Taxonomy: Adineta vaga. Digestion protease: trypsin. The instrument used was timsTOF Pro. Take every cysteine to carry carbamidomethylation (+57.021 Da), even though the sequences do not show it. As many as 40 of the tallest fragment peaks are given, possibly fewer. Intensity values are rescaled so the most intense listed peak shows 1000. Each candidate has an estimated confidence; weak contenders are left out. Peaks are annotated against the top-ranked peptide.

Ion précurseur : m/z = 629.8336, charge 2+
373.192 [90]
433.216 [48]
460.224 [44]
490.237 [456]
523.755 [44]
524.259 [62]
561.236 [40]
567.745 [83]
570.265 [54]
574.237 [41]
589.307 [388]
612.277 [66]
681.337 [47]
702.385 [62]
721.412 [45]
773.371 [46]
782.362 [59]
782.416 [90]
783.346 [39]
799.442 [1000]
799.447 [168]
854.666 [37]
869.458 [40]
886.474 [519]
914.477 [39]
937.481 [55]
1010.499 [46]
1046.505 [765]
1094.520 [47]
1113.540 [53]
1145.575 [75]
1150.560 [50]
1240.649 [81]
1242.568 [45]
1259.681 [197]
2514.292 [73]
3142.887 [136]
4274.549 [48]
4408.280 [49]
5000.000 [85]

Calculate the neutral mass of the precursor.
Taking the proton mass 1.00728 off the m/z and then multiplying by 2 gives 1257.653 Da.

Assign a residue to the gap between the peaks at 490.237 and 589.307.
gap=99.070; residue=valine (V); residue mass=99.068

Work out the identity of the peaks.
799.442 (y8) | 1046.505 (y10) | 886.474 (y9) | 490.237 (y5) | 589.307 (y6) | 373.192 (b3) | 782.416 (y8-NH3) | 1145.575 (y11) | 702.385 (y7) | 433.216 (y4) | 460.224 (b4) | 523.755 (y10++)

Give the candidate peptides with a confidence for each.
IVCSPLVGGSNR - 0.99

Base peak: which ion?
That peak, m/z 799.442, is y8: the last 8 residues (PLVGGSNR), charge 1+.